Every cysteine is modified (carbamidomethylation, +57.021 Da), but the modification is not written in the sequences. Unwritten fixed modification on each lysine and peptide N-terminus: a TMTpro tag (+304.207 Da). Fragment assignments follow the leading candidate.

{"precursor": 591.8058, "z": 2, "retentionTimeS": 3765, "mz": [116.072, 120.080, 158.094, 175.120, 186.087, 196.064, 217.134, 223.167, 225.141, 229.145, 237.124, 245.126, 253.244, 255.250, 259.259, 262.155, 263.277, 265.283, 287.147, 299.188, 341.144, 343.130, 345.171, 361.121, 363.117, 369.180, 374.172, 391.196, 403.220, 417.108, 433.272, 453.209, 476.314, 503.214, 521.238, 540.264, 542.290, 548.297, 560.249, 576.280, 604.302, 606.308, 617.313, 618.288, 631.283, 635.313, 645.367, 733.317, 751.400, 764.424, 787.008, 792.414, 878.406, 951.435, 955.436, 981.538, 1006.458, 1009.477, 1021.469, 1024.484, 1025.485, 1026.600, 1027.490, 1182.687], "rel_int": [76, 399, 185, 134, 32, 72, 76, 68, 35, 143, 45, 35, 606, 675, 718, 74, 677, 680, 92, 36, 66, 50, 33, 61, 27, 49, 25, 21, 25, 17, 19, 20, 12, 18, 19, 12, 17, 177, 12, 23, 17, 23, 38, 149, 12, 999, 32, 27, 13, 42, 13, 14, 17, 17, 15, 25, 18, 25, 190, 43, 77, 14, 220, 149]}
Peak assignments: 175.120 y1; 262.155 y2; 391.196 y3; 635.313 y5; 433.272 b1; 548.297 b2; 792.414 b4; 158.094 y1-NH3; 245.126 y2-NH3; 374.172 y3-NH3; 521.238 y4-NH3; 617.313 y5-H2O; 618.288 y5-NH3; 733.317 y6-NH3; 764.424 a4; 120.080 immonium F
Interpretation: QDPFESR - 0.95
Mods: only the fixed ones | Theoretical neutral mass: 1181.6001 Da | Precursor mass error: -2.6 ppm | Neutral mass: 1181.597 Da | Order not fixed by the main ion series: P3-F4

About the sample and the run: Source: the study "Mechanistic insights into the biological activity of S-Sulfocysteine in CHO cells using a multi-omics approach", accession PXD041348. The sample under study is from Cricetulus griseus. Recorded for this sample: run type: fraction series; strain: CHO-K1 GS; material: cells; extract: tryptic peptides, high pH reversed-phase fraction; fraction: fraction 1. Digestion enzyme: trypsin. The instrument used was timsTOF Pro.